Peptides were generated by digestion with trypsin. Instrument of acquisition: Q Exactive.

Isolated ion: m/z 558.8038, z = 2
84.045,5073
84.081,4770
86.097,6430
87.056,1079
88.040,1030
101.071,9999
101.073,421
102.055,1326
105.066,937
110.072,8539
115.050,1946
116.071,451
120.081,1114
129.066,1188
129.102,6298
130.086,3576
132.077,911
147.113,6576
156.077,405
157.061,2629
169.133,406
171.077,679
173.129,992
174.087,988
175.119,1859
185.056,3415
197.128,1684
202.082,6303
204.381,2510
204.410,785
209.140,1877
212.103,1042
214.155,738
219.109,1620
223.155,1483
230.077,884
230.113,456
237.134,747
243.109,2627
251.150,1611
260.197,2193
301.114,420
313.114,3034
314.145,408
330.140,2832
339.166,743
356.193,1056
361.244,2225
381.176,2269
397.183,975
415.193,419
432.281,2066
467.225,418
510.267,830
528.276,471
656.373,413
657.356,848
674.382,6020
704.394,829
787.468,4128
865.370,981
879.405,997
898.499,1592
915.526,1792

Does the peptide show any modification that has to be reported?
No modification to report.

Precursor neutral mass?
1115.593 Da, calculated as (m/z − 1.00728) × 2.

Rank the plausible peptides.
SNQLNQATLK - 99%

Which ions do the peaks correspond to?
147.113 y1+; 260.197 y2+; 361.244 y3+; 432.281 y4+; 674.382 y6+; 787.468 y7+; 915.526 y8+; 202.082 b2+; 330.140 b3+; 129.102 y1-H2O+; 130.086 y1-NH3+; 656.373 y6-H2O+; 657.356 y6-NH3+; 898.499 y8-NH3+; 185.056 b2-NH3+; 313.114 b3-NH3+; 174.087 a2+; 243.109 int. NQ; 314.145 int. NQA; 356.193 int. NQL; 415.193 int. NQAT; 84.045 Imm-Q-NH3; 84.081 Imm-K-NH3; 86.097 Imm-L/I; 87.056 Imm-N; 101.071 Imm-Q

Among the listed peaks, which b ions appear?
b2 and b3.

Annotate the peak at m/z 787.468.
m/z 787.468 is identified as y7+, representing the last 7 residues (LNQATLK), charge 1+.

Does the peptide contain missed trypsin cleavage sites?
None were missed.